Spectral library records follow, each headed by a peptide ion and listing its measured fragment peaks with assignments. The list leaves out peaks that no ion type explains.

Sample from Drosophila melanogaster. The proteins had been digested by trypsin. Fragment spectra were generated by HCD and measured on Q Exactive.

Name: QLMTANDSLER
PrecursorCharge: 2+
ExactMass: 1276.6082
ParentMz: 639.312
peaks:
- productMz: 101.071
  I: 326
  assignment: "a1"
- productMz: 102.055
  I: 194
  assignment: "immonium E"
- productMz: 104.053
  I: 475
  assignment: "immonium M"
- productMz: 175.119
  I: 789
  assignment: "y1"
- productMz: 214.155
  I: 612
  assignment: "a2"
- productMz: 224.139
  I: 446
  assignment: "b2-H2O"
- productMz: 242.149
  I: 290
  assignment: "b2"
- productMz: 504.279
  I: 420
  assignment: "y4"
- productMz: 619.309
  I: 172
  assignment: "y5"
- productMz: 630.309
  I: 521
  assignment: "p-H2O(2+)"
- productMz: 733.345
  I: 442
  assignment: "y6"
- productMz: 804.382
  I: 572
  assignment: "y7"
- productMz: 905.433
  I: 759
  assignment: "y8"
- productMz: 1036.471
  I: 1000
  assignment: "y9"
ID confidence: very high

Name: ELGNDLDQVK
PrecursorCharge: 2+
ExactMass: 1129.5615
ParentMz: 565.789
peaks:
- productMz: 101.071
  I: 145
  assignment: "immonium Q"
- productMz: 102.055
  I: 210
  assignment: "a1"
- productMz: 129.102
  I: 451
  assignment: "y1-H2O"
- productMz: 130.086
  I: 322
  assignment: "y1-NH3"
- productMz: 147.113
  I: 550
  assignment: "y1"
- productMz: 172.071
  I: 165
  assignment: "int(GN)"
- productMz: 215.139
  I: 1000
  assignment: "a2"
- productMz: 216.099
  I: 116
  assignment: "int(DQ-CO)"
- productMz: 225.123
  I: 363
  assignment: "b2-H2O"
- productMz: 243.134
  I: 131
  assignment: "b2"
- productMz: 244.093
  I: 176
  assignment: "int(DQ)"
- productMz: 246.181
  I: 206
  assignment: "y2"
- productMz: 287.098
  I: 110
  assignment: "int(GND)"
- productMz: 357.214
  I: 144
  assignment: "y3-NH3"
- productMz: 374.240
  I: 126
  assignment: "y3"
- productMz: 489.267
  I: 347
  assignment: "y4"
- productMz: 511.215
  I: 163
  assignment: "b5-H2O"
- productMz: 602.350
  I: 245
  assignment: "y5"
- productMz: 717.379
  I: 251
  assignment: "y6"
- productMz: 871.413
  I: 113
  assignment: "y8-NH3"
- productMz: 888.440
  I: 466
  assignment: "y8"
ID confidence: very high